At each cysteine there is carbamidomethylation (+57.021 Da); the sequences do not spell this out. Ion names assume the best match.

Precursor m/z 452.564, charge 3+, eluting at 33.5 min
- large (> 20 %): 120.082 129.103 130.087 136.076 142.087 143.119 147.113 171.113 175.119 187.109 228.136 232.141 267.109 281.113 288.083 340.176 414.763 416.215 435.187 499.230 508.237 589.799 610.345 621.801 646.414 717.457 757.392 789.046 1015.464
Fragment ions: 175.119 [y1 +R], 232.141 [y2 +G], 610.345 [y6], 757.392 [y7 +M(ox)], 1015.464 [y9 +EE], 508.237 [y9++], 621.801 [y12++ +GGL], 171.113 [b2 +LG], 228.136 [b3 +G], 499.230 [y9-H2O++], 589.799 [y12-CH4SO++], 143.119 [a2]
ID: LGGLEEM(ox)GHALGR (99%)
Modifications: oxidation on M7; Formula: C56H94N18O19S; Explained intensity: 38%; Bonds covered: 8 of 12; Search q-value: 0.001; Protein: Endo-beta-1,4-glucanase celB (celB, Q2TX26); Location: 342-354; Organism: Aspergillus oryzae; Order not fixed by the main ion series: G8-L11

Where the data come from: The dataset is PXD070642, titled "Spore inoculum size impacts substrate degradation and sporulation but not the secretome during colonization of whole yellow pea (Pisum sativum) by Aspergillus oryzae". Species in the dataset: Lathyrus oleraceus and Aspergillus oryzae RIB40. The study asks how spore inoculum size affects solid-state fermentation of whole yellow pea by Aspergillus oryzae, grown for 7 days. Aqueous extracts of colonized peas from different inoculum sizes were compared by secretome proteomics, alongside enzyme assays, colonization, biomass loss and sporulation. Sample details: material: aqueous extract of colonized pea; time: 7 days; medium: whole yellow pea (solid-state fermentation). Digestion: trypsin. What were the spectra measured on? Orbitrap Exploris 480.